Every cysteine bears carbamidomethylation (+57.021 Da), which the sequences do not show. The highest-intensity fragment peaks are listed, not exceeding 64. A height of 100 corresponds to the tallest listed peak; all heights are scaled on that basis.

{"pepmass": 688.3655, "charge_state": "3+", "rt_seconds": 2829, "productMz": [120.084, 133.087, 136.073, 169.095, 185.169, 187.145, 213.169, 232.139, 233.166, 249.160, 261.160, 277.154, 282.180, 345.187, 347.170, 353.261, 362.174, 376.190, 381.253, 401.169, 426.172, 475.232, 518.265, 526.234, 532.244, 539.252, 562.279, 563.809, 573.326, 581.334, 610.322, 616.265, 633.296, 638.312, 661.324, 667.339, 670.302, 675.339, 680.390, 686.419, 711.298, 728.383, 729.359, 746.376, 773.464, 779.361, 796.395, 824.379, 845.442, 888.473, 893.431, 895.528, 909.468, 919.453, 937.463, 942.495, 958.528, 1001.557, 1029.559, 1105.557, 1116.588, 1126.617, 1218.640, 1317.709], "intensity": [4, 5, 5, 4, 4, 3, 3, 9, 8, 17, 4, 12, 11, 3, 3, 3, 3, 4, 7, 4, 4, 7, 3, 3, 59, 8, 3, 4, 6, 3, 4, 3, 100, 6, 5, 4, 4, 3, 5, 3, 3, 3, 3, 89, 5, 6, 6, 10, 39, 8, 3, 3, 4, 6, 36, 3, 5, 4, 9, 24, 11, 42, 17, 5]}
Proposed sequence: LYFDVGEIPALVITGQDGR [confident]
Elemental formula: C94H147N23O29; Calculated mass: 2062.0735 Da; Mass error: +0.6 ppm; Share of listed intensity explained: 78%; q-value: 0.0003; Neutral mass: 2062.075 Da
Identified fragments:
| m/z | ion |
|---|---|
| 136.073 | imm. Y |
| 169.095 | internal PA |
| 232.139 | y2 |
| 249.160 | a2 |
| 277.154 | b2 |
| 282.180 | internal IPA |
| 347.170 | y3 |
| 475.232 | y4 |
| 532.244 | y5 |
| 539.252 | b4 |
| 563.809 | y11++ |
| 610.322 | a5 |
| 616.265 | y6-NH3 |
| 633.296 | y6 |
| 638.312 | b5 |
| 728.383 | y7-H2O |
| 729.359 | y7-NH3 |
| 746.376 | y7 |
| 824.379 | b7 |
| 845.442 | y8 |
| 909.468 | a8 |
| 919.453 | b8-H2O |
| 937.463 | b8 |
| 958.528 | y9 |
| 1029.559 | y10 |
| 1105.557 | b10 |
| 1126.617 | y11 |
| 1218.640 | b11 |
| 1317.709 | b12 |

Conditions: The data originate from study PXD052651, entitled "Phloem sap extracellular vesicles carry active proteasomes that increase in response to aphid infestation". Sample: Cucumis melo var. momordica. Sample conditions: material: phloem sap extracellular vesicles. enzyme=trypsin. Mass spectrometer: TripleTOF 5600.